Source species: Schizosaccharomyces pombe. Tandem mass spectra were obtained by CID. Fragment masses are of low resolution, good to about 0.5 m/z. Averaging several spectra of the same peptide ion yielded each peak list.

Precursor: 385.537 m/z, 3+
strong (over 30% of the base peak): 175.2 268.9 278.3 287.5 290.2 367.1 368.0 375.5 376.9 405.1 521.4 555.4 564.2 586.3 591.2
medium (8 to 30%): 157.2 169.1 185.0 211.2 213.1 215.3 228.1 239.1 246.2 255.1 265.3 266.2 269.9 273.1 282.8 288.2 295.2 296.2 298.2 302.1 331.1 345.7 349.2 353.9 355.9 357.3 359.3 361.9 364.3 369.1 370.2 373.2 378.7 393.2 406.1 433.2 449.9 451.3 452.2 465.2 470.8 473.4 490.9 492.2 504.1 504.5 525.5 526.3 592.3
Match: ITHLVWDDR (prob. 99%)
PTMs: none; Calculated mass: 1153.5880 Da; Cleavages seen: 7 of 8; Source protein: tRNA ligase 1 (trl1, Q10313); Residues: 700-708; Taxon: Schizosaccharomyces pombe
Identified fragments: 175.2 = y1 | 282.8 = b5^2 | 290.2 = y2 | 296.2 = y4^2 | 345.7 = y5^2 | 375.5 = b6^2 | 405.1 = y3 | 406.1 = y3 M+1 | 433.2 = b7^2 | 465.2 = b4 | 470.8 = y7^2 | 490.9 = b8^2 | 521.4 = y8^2 | 564.2 = b5 | 591.2 = y4 | 592.3 = y4 M+1